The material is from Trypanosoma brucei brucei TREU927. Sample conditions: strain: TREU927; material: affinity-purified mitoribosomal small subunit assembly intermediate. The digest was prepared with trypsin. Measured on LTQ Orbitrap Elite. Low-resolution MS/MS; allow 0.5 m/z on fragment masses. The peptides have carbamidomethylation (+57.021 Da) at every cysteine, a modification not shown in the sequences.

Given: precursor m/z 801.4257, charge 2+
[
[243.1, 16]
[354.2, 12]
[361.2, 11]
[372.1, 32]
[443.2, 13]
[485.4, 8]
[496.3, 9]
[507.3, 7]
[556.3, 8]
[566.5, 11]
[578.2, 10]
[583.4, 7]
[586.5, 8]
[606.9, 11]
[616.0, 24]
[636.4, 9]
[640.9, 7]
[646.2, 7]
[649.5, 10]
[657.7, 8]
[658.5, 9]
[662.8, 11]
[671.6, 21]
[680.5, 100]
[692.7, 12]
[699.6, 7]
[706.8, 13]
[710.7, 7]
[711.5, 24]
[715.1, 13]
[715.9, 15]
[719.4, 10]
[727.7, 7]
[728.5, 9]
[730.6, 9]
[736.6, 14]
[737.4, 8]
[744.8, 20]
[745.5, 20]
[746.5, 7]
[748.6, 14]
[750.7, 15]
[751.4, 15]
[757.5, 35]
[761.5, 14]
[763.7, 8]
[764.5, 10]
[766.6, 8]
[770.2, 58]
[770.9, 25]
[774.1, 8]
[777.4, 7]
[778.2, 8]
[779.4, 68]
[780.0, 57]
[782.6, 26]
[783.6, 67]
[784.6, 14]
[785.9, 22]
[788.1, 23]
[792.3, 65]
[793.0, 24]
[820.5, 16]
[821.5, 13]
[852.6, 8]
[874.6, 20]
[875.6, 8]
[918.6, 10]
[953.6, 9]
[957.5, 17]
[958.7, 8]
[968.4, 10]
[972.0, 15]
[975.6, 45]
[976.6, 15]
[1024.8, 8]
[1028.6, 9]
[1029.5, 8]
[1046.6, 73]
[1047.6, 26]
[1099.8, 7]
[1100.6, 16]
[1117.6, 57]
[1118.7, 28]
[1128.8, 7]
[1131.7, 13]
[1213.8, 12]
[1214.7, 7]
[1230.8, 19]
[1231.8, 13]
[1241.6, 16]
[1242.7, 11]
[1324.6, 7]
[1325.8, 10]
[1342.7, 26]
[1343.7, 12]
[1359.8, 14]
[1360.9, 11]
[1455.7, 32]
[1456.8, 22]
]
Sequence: no reliable match